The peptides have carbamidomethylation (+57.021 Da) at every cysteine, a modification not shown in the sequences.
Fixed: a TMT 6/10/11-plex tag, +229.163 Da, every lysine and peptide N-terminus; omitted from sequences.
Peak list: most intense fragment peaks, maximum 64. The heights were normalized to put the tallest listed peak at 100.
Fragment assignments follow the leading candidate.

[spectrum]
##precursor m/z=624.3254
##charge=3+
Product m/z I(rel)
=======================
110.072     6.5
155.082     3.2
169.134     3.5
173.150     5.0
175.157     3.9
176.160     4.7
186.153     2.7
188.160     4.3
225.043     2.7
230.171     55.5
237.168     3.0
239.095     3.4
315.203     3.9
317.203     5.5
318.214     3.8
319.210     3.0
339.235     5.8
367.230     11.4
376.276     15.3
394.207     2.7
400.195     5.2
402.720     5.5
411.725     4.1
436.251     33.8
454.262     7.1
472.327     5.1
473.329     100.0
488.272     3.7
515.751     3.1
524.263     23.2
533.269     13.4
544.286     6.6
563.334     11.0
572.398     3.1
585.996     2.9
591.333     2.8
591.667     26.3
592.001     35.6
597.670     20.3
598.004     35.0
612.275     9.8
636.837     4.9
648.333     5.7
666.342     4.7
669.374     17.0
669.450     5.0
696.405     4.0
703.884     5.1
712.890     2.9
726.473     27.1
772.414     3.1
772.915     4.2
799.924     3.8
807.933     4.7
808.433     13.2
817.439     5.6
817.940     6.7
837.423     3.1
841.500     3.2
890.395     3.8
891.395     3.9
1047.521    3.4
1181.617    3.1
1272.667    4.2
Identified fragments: 376.276 (y1 +K), 473.329 (y2 +P), 237.168 (y2²⁺), 572.398 (y3 +V), 669.450 (y4 +P), 726.473 (y5 +G), 841.500 (y6 +D), 563.334 (y8²⁺ +RQ), 669.374 (y10²⁺ +PD), 367.230 (b1 +H), 703.884 (y11-H3PO4²⁺), 436.251 (b2-H3PO4), 648.333 (b4-H3PO4), 402.720 (b5-H3PO4²⁺), 1047.521 (b7-H3PO4), 524.263 (b7-H3PO4²⁺), 339.235 (a1), 591.667 (p-H3PO4³⁺), 155.082 (int(GP)), 400.195 (int(DRQ)), 612.275 (int(PDRQD)), 110.072 (H immonium), 230.171 (whole tag), 592.001 (p-H3PO4³⁺+i)
Proposed peptide: HS[+79.9663]PDRQDGPVPK
Chance of being right: 99%
Modifications: phosphorylation on S2
Molecular formula: C72[13C]8H130N21[15N]2O26P
Monoisotopic mass: 1869.9504 Da
Error: +2.1 ppm
Protein: G-patch domain and KOW motifs-containing protein (Gpkow, Q56A08)
Residues: 347-358
Protein's organism: Mus musculus
Observed mass: 1869.954 Da
Order taken from the database: P3-D4, R5-Q6

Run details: Sample origin: Mus musculus. Sample details: strain: C57BL/6J; material: pancreatic islets.